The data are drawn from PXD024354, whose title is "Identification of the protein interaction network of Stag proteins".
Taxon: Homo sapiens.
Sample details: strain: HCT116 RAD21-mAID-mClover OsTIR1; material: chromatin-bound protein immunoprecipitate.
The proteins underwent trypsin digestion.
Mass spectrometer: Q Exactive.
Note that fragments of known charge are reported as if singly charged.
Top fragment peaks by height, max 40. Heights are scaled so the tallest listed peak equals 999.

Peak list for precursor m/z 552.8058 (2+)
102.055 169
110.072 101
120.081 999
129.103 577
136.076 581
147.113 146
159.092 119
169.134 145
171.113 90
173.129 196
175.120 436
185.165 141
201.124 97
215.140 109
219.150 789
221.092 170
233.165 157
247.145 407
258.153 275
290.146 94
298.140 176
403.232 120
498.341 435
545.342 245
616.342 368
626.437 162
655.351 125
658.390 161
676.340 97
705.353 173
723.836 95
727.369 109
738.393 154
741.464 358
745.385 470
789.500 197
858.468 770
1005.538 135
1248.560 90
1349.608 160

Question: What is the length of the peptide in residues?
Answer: It has 9 residues.

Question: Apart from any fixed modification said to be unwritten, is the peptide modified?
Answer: No modification to report.

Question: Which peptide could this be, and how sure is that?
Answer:
1. VFLENVIRD - 99%

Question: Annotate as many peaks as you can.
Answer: y2 at 290.146, y3 at 403.232, y5 at 616.342, y6 at 745.385, y7 at 858.468, y8 at 1005.538, b2 at 247.145, y6-H2O at 727.369, a2 at 219.150, immonium E at 102.055, immonium F at 120.081

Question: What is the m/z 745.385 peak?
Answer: The annotation at m/z 745.385 is y6, which stands for the last 6 residues (ENVIRD), charge 1+.

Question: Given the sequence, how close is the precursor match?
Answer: With a calculated m/z of 552.8060, the error comes to -0.4 ppm.